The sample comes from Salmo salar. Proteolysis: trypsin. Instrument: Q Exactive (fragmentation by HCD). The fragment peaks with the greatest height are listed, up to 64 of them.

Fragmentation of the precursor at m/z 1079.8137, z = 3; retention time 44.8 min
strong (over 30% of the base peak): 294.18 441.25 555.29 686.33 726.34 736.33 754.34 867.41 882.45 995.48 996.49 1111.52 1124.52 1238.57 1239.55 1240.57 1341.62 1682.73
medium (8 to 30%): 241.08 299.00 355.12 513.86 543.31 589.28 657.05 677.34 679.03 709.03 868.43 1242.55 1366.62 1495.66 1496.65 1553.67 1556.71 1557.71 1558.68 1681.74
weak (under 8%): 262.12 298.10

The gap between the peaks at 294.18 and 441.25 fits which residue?
The interval measures 147.07 and matches phenylalanine (F), residue mass 147.07.

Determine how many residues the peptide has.
Length: 28 residues.

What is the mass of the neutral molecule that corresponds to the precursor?
3236.419 Da, from (m/z − 1.00728) × 3.

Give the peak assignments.
294.18 -> y2+ | 441.25 -> y3+ | 555.29 -> y4+ | 686.33 -> y5+ | 882.45 -> y7+ | 996.49 -> y8+ | 1111.52 -> y9+ | 1240.57 -> y10+ | 1341.62 -> y11+ | 1556.71 -> y13+ | 1242.55 -> y21++ | 754.34 -> b7+ | 867.41 -> b8+ | 995.48 -> b9+ | 1124.52 -> b10+ | 1238.57 -> b11+ | 1366.62 -> b12+ | 1495.66 -> b13+ | 1681.74 -> b15+ | 726.34 -> y12-H2O++ | 1553.67 -> y27-H2O++ | 736.33 -> b7-H2O+ | 262.12 -> int(NF) | 589.28 -> int(PVMNF) | 1557.71 -> y13+ M+1

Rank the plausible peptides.
IAEESSHIQENQEGESQTEDNPVMNFFK
Posterior probability: 99%

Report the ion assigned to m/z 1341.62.
The peak at m/z 1341.62 is y11+: the last 11 residues (TEDNPVMNFFK), charge 1+.